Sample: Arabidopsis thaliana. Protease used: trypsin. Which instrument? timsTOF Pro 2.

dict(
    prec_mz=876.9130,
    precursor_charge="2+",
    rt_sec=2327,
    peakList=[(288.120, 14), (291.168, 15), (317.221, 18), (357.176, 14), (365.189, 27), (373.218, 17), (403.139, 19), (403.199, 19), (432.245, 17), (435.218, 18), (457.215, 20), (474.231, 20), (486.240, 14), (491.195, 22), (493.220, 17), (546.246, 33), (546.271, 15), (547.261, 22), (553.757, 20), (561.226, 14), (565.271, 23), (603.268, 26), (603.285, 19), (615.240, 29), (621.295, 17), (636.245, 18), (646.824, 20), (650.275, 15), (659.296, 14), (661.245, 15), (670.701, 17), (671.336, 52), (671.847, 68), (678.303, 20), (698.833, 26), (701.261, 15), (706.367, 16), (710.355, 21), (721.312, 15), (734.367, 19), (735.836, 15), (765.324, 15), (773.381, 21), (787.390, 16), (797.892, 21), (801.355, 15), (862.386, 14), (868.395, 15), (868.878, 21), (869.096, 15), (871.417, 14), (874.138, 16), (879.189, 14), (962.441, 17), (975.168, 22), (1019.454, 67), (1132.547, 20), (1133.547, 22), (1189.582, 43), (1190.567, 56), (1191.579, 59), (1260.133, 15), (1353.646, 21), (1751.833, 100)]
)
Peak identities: y3 317.221 | y4 432.245 | y9 962.441 | y10 1019.454 | y11 1132.547 | y12 1189.582 | b3 288.120 | b6 621.295 | b7 734.367 | b5-H2O 546.246 | b6-H2O 603.285 | b8-H2O 773.381 | p-NH3++ 868.395 | internal-GLGE 357.176 | y11 13C 1133.547
First choice: EASLYGLGEN[Deamidated]SQAN[Deamidated]GIK (0.50); else EASLYGLGENSQ[Deamidated]AN[Deamidated]GIK (0.25)
The site of the modification is ambiguous.